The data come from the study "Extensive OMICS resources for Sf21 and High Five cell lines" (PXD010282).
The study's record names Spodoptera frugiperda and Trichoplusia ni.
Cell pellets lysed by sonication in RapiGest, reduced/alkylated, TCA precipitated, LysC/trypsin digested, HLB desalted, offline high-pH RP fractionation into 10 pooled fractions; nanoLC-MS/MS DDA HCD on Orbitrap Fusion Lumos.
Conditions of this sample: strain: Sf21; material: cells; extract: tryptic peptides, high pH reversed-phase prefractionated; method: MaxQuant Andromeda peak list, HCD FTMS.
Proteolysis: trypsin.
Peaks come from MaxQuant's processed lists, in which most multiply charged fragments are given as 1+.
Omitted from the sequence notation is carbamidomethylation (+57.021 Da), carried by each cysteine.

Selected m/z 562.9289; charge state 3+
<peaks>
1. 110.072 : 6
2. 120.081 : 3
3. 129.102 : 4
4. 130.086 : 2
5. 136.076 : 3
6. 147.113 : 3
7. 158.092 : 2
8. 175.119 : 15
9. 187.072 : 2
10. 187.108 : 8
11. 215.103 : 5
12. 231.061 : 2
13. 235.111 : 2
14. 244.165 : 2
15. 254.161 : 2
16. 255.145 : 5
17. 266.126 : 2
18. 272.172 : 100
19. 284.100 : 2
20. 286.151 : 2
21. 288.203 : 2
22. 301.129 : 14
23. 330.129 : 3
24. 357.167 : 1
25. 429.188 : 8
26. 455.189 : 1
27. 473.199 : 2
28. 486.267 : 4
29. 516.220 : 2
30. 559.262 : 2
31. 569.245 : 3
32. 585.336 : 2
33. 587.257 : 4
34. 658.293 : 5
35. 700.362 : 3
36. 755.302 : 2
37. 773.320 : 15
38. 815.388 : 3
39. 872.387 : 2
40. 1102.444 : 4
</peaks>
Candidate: YHQSAADVDDVVDPR
Confidence in the match: 99%
Lower-ranked matches: none
Modified residues: none
Formula: C71H107N21O27
Calculated monoisotopic mass: 1685.7645 Da
Precursor mass error: +0.2 ppm
Matched intensity: 89%
Bond coverage: 12 of 14
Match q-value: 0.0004
Order taken from the database: Y1-H2, V12-D13
Peak annotations:
- y(1), 175.119
- y(2), 272.172
- y(4), 486.267
- y(5), 585.336
- y(6), 700.362
- y(7), 815.388
- b(2), 301.129
- b(3), 429.188
- b(4), 516.220
- b(5), 587.257
- b(6), 658.293
- b(7), 773.320
- b(8), 872.387
- b(10), 1102.444
- y(1)-NH3, 158.092
- y(2)-H2O, 254.161
- y(2)-NH3, 255.145
- b(5)-H2O, 569.245
- a(5), 559.262
- AD internal, 187.072
- DV-CO internal, 187.108
- DV internal, 215.103
- DD internal, 231.061
- HQ internal, 266.126
- DVD internal, 330.129
- immonium H, 110.072
- immonium Y, 136.076